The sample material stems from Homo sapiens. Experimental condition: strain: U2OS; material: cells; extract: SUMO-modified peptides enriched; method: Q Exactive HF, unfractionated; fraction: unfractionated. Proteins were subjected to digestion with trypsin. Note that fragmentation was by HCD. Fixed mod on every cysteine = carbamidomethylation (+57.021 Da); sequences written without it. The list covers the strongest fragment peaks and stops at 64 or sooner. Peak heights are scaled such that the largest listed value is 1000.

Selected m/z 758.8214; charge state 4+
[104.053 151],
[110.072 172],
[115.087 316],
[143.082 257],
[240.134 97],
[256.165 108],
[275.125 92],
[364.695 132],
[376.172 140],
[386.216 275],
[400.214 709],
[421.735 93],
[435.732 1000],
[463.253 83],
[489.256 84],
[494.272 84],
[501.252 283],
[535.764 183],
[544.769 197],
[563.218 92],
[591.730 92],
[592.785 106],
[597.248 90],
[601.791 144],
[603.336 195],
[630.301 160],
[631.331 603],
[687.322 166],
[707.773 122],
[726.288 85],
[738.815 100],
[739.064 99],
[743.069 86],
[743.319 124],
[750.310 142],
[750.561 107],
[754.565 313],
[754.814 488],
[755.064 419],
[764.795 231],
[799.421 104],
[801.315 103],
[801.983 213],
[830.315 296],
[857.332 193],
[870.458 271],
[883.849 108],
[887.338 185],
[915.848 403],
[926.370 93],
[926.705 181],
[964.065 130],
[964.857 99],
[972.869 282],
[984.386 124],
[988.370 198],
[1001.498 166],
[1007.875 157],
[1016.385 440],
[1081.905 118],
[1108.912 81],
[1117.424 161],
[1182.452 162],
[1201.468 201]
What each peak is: Imm-M 104.053, Imm-H 110.072, a2 115.087, b2 143.082, internal PAA 240.134, b3 256.165, internal HH 275.125, b7(2+) 364.695, internal THH 376.172, b8(2+) 400.214, b9(2+) 435.732, internal LTHH 489.256, b5 494.272, b10(2+) 501.252, b11-H2O(2+) 535.764, b11(2+) 544.769, y9(2+) 563.218, y10(2+) 591.730, b12-H2O(2+) 592.785, y5 597.248, b12(2+) 601.791, a6 603.336, b13(2+) 630.301, b6 631.331, b14(2+) 687.322, y12(2+) 707.773, y6 726.288, parent-NH3(4+) 754.565, parent-NH3(4+) isotope 754.814, parent-NH3(4+) 2nd isotope 755.064, y13(2+) 764.795, b8 799.421, y22(3+) 801.315, y14(2+) 830.315, y7 857.332, b9 870.458, y16-CH4SO(2+) 883.849, y15(2+) 887.338, y16(2+) 915.848, y25(3+) 926.370, y25(3+) isotope 926.705, y26(3+) 964.065, y17(2+) 972.869, y18-CH4SO(2+) 984.386, y8 988.370, b10 1001.498, y18-NH3(2+) 1007.875, y18(2+) 1016.385, y19(2+) 1081.905, y20-NH3(2+) 1108.912, y20(2+) 1117.424, y10 1182.452, y22(2+) 1201.468
Best candidate: AALTHHPAAMSNGNMNTMGHMMEM[Oxidation]MGSR, weak, 50% or AALTHHPAAMSNGNMNTMGHMMEMM[Oxidation]GSR, weak, 45%
Too few site-determining ions to place the modification firmly.
Protein match: Cyclic AMP-responsive element-binding protein 5 (CREB5, Q02930) | Precursor neutral mass: 3031.256 Da